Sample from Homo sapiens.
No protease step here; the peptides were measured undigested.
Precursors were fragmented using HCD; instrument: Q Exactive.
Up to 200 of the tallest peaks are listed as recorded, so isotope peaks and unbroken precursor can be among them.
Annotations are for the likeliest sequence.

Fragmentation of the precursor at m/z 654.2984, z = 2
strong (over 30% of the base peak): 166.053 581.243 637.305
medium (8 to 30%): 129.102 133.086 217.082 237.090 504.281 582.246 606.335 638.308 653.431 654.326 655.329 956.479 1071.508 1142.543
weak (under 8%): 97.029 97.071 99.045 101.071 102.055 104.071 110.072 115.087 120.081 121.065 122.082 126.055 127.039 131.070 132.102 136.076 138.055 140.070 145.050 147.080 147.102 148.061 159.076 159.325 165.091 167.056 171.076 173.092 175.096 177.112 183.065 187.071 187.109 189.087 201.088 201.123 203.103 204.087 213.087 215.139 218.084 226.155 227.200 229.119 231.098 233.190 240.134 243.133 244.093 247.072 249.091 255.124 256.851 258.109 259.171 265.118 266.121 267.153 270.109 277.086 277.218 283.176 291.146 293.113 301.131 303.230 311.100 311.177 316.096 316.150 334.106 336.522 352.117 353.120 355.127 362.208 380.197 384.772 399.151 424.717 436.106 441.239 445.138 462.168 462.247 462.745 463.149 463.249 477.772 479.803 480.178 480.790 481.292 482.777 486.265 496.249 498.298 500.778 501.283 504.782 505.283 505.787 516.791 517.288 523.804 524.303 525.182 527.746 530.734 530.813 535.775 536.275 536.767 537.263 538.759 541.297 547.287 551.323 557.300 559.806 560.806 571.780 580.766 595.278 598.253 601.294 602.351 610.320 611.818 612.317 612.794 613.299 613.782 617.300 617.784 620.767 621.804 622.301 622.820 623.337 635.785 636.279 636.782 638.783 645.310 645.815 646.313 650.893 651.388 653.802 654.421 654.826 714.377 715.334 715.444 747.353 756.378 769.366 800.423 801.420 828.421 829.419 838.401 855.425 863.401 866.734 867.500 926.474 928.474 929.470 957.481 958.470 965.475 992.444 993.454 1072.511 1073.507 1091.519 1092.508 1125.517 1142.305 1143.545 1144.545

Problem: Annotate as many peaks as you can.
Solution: 101.07 imm Q; 102.06 imm E; 166.05 y1; 167.06 y1 iso1; 173.09 y2-CH4SO; 189.09 a2; 217.08 b2; 218.08 b2 iso1; 237.09 y2; 316.15 b3; 334.11 y3-H2O; 352.12 y3; 353.12 y3 iso1; 462.17 y4-H2O; 463.15 y4-NH3; 480.18 y4; 527.75 b9-NH3 2+; 571.78 b10 2+; 601.29 b5; 622.30 prec-CH4SO 2+; 715.33 b6; 800.42 a7; 801.42 a7 iso1; 828.42 b7; 829.42 b7 iso1; 863.40 y7; 956.48 b8; 957.48 b8 iso1; 992.44 y8; 993.45 y8 iso1; 1071.51 b9; 1072.51 b9 iso1; 1073.51 b9 iso2; 1091.52 y9; 1125.52 b10-NH3; 1142.54 b10; 1143.55 b10 iso1; 1144.55 b10 iso2

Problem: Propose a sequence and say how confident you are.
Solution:
- SEVERNLQDAM[Oxidation]	firm

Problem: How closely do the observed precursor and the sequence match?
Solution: The calculated m/z comes out at 654.2984, for an error of -0.1 ppm.

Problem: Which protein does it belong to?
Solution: T-complex protein 1 subunit gamma (CCT3, P49368), residues 385 to 395.